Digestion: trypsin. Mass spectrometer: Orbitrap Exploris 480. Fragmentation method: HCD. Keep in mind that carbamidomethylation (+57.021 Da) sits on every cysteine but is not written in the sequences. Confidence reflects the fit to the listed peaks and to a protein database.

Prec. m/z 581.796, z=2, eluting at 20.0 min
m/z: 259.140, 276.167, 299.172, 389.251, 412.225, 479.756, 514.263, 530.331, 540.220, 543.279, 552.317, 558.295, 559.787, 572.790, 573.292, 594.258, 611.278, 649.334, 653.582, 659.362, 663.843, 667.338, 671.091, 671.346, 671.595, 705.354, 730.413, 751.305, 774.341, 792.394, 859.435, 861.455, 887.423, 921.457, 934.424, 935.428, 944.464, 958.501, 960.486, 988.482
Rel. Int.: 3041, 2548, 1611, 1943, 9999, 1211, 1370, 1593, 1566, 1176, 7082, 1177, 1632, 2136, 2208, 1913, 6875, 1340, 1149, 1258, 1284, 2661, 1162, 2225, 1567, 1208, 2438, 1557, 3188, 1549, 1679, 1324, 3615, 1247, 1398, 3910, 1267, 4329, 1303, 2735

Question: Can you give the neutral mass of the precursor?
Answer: Neutral mass: 1161.577 Da; formula: (m/z − 1.00728) × 2.

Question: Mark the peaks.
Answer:
y2 +TR: 276.167
y3 +I: 389.251
y4 +Y: 552.317
y5 +D: 667.338
y6^2 +R: 412.225
b5: 611.278
b6 +Y: 774.341
b7 +I: 887.423
b8 +T: 988.482
y2-NH3: 259.140
y5-H2O: 649.334
b5-NH3: 594.258
a7: 859.435
a8: 960.486
parent-H2O^2: 572.790
parent-H2O^2 13C: 573.292

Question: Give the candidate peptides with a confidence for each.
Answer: [Gln->pyro-Glu]-QLDRDYITR (99%)
Another precursor seems to contribute: MVPACQTPMAEGQVVK, 3+, precursor 582.62. Ions: y5 530.331, y7 730.413, y8 861.455, y9 958.501